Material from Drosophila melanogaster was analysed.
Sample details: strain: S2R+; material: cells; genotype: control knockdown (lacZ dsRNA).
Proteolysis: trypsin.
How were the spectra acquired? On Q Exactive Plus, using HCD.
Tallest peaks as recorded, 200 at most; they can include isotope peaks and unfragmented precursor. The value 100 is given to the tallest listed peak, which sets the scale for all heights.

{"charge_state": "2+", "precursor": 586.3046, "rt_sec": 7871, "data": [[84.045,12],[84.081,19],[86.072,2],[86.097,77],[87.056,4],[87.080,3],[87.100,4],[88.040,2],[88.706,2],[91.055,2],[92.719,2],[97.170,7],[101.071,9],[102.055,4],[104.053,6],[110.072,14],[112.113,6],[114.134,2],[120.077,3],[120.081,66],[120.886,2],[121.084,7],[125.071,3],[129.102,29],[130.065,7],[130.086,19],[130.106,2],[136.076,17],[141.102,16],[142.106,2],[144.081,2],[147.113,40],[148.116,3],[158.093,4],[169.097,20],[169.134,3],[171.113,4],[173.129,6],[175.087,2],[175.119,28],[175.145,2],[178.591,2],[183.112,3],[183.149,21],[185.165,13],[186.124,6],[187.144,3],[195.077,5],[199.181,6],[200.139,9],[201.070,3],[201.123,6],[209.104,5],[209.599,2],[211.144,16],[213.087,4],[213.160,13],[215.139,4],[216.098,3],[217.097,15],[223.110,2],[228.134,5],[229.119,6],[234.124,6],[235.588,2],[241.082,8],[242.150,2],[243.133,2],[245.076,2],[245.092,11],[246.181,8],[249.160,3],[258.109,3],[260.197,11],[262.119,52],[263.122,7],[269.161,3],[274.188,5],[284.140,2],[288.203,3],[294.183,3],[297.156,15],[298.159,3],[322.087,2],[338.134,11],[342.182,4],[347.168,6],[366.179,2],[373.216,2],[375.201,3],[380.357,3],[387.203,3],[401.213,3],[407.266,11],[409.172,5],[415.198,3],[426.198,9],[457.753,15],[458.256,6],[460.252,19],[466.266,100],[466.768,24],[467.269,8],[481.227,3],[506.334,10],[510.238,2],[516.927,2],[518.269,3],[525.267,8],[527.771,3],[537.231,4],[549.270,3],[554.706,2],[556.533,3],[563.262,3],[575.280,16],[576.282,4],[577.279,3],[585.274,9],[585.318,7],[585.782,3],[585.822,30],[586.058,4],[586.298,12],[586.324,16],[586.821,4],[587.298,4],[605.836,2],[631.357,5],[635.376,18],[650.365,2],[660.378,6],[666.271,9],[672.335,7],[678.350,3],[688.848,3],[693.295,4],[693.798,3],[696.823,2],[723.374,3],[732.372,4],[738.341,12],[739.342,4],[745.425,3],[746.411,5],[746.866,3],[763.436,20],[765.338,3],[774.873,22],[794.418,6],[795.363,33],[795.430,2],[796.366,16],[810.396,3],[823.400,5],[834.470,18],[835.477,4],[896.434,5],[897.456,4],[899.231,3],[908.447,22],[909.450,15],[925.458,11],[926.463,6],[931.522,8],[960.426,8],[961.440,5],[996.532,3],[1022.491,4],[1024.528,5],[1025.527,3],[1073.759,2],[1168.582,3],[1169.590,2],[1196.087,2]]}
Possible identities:
1) [-17.0265]-QEPAQEVFIK | 99%
Chemical formula: C54H82N12O17; Precursor error: +2.2 ppm; Backbone bonds with an ion: 8 of 9; Protein match: Uncharacterized protein DmX (Rbcn-3A, Q24593); Residues: 2997-3006; Taxon: Drosophila melanogaster; Precursor neutral mass: 1170.595 Da; Residues whose order the peaks leave open: Q1-E2
Assigned peaks: 84.045 (a1), 84.081 (imm(K-NH3)), 86.097 (imm(L/I)), 87.100 (imm(L/I) 13C), 101.071 (imm(Q)), 102.055 (imm(E)), 120.081 (imm(F)), 121.084 (imm(F) 13C), 129.102 (y1-H2O), 130.086 (y1-NH3), 130.106 (y1-H2O 13C), 147.113 (y1), 148.116 (y1 13C), 213.087 (a2), 241.082 (b2), 260.197 (y2), 297.156 (int PAQ), 298.159 (int PAQ 13C), 338.134 (b3), 373.216 (y6-H2O^2), 407.266 (y3), 409.172 (b4), 426.198 (int EPAQ), 457.753 (y8-NH3^2), 458.256 (y8-NH3^2 13C), 466.266 (y8^2), 466.768 (y8^2 13C), 467.269 (y8^2 13C2), 506.334 (y4), 525.267 (int PAQEV), 537.231 (b5), 635.376 (y5), 666.271 (b6), 672.335 (int PAQEVF), 745.425 (y6-H2O), 746.411 (y6-NH3), 763.436 (y6), 765.338 (b7), 834.470 (y7), 835.477 (y7 13C), 931.522 (y8)